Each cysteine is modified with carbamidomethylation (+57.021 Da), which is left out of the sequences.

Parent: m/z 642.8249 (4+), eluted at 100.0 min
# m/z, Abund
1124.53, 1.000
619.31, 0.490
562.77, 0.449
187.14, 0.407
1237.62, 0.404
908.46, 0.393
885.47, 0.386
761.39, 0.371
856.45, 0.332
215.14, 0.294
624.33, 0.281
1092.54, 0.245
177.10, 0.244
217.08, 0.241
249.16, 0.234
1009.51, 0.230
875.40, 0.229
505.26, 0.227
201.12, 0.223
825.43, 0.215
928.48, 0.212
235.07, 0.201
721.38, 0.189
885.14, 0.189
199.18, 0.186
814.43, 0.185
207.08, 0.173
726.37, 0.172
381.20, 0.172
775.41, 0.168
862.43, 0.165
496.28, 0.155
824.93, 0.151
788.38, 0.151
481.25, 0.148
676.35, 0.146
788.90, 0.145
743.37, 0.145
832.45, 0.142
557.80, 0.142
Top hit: M[+15.9949]SQLERNIETIIN[+0.9840]TFHQYSVK
Posterior probability: 99%
Molecular formula: C112H178N30O37S | Calculated monoisotopic mass: 2567.2690 Da | Precursor mass error: +0.6 ppm | Matched intensity: 58% | Bond coverage: 10 of 20 | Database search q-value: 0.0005 | Measured neutral mass: 2567.270 Da | Residues the ladder does not order: M1-S2, Q3-N7, I8-E9, T10-I11, Y18-K21
Explained peaks: TI-CO internal at 187.14, a2 at 207.08, TI internal at 215.14, N[+0.9840]T internal at 217.08, b2 at 235.07, y6 2+ at 381.20, y4 at 496.28, y8 2+ at 505.26, y9 2+ at 562.77, y10 2+ at 619.31, y5 at 624.33, y12 2+ at 726.37, y6 at 761.39, b7 at 875.40, y7 at 908.46, y8 at 1009.51, y9 at 1124.53, y10 at 1237.62

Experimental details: Calculus (<10 mg) decalcified with EDTA (Tryps-IN protocol); EDTA supernatant and washed pellet fractions digested with trypsin and Lys-C, C18 StageTip cleanup; LC-MS/MS on Orbitrap Q Exactive Plus. The protein sample was treated with trypsin for digestion. How were the spectra acquired? On Q Exactive Plus, using HCD.